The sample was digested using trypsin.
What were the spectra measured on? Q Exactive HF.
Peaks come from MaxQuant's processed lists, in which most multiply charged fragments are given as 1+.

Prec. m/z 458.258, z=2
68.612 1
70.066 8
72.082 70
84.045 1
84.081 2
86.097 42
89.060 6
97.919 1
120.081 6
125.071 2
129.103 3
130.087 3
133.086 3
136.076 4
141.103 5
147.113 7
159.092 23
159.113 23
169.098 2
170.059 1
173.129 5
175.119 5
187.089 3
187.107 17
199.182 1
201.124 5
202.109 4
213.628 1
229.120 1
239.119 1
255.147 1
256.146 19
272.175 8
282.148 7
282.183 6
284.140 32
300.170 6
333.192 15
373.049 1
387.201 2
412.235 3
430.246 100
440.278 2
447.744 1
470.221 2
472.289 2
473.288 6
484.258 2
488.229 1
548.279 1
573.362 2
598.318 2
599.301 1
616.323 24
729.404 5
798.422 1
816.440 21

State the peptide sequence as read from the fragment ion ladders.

The uncharged mass of the precursor at m/z 458.258 (2+) is 914.501 Da.

Series: y; read from: C-terminus; start: water plus a proton (19.018):
y1 147.113: +128.095 = K
y2 333.192: +186.079 = W
y3 430.246: +97.054 = P
y4 616.323: +186.077 = W
y5 729.404: +113.081 = L/I
y6 816.440: +87.036 = S
Whole peptide (MH+) minus the last y ion: 99.07 = V

matched_peptide = VSLWPWK; calculated_mass = 914.501 Da. Note that the steps do not separate L from I.

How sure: high, 99%
Labelled peaks: 147.113 (y1), 333.192 (y2), 430.246 (y3), 616.323 (y4), 729.404 (y5), 816.440 (y6), 187.107 (b2), 129.103 (y1-H2O), 130.087 (y1-NH3), 412.235 (y3-H2O), 598.318 (y4-H2O), 599.301 (y4-NH3), 798.422 (y6-H2O), 169.098 (b2-H2O), 282.183 (b3-H2O), 159.113 (a2), 173.129 (internal-SL-CO), 201.124 (internal-SL), 256.146 (internal-WP-CO), 272.175 (internal-LW-CO), 284.140 (internal-WP), 300.170 (internal-LW), 387.201 (internal-SLW), 470.221 (internal-WPW), 484.258 (internal-SLWP), 70.066 (immonium P), 72.082 (immonium V), 84.081 (immonium K-NH3), 86.097 (immonium L/I), 159.092 (immonium W)